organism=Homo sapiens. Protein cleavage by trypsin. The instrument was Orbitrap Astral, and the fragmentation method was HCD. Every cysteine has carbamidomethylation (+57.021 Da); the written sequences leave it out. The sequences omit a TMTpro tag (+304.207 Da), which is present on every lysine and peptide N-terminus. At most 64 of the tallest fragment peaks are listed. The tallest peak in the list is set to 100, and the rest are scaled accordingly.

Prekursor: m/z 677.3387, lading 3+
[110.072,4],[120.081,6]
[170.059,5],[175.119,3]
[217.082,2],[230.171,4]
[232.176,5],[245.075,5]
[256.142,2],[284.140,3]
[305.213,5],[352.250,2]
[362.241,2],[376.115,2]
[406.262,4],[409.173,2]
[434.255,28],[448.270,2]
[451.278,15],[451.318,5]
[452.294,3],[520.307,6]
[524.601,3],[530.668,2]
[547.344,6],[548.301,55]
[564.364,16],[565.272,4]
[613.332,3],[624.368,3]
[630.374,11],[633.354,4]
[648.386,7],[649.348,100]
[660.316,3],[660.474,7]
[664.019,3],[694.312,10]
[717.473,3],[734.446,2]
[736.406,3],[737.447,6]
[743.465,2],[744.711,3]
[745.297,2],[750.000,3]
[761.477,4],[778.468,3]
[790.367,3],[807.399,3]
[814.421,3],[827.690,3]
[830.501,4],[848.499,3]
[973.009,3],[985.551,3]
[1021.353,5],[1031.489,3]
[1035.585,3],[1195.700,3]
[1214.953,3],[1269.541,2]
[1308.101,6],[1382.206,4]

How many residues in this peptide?
Residues: 14.

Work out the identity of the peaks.
175.12 [y1 +R]; 565.27 [y4 +ENF]; 694.31 [y5 +E]; 807.40 [y6 +L]; 1269.54 [y10]; 434.26 [b1 +E]; 547.34 [b2 +L]; 648.39 [b3 +T]; 761.48 [b4 +L]; 848.50 [b5 +S]; 790.37 [y6-NH3]; 630.37 [b3-H2O]; 743.47 [b4-H2O]; 830.50 [b5-H2O]; 406.26 [a1]; 376.12 [MDE internal]; 120.08 [imm(F)]; 305.21 [whole tag]

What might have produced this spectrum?
ELTLSMDELEENFR
Match confidence: 0.99

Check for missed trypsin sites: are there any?
The peptide contains none.